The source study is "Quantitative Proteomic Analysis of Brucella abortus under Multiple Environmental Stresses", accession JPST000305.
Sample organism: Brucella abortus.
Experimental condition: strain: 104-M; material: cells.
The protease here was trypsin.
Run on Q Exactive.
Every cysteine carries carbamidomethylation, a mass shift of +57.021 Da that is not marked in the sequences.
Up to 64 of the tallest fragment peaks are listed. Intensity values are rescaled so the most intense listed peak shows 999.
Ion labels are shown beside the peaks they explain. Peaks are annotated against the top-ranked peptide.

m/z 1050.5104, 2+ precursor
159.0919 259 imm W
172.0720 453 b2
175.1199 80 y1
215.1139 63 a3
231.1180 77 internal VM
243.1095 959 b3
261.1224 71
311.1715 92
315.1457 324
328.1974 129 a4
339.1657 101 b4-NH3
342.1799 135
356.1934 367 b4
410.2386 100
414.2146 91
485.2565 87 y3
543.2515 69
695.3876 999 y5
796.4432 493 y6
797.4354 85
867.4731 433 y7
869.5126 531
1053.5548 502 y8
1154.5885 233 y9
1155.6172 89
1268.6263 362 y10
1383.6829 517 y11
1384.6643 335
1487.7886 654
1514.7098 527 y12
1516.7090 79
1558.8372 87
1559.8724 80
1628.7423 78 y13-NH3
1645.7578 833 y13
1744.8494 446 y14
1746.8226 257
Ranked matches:
  GNAIVMMDNTWATPLYFR [99%]
Molecular formula: C95H142N24O26S2; Monoisotopic mass: 2098.9969 Da; Precursor error: +4.5 ppm; Explained intensity: 72%; Bonds covered: 14 of 17; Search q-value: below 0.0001; Species: Brucella abortus; Precursor neutral mass: 2099.006 Da; Residues the ladder does not order: G1-N2, P14-L15, Y16-F17
Probable second peptide in the scan: AGWVEAPYMNLPAGLDGIVK, 2+, precursor 1051.05. Ions: b3 = 315.1457 | b4 = 414.2146 | y9 = 869.5126 | y14 = 1487.7886 | y15 = 1558.8372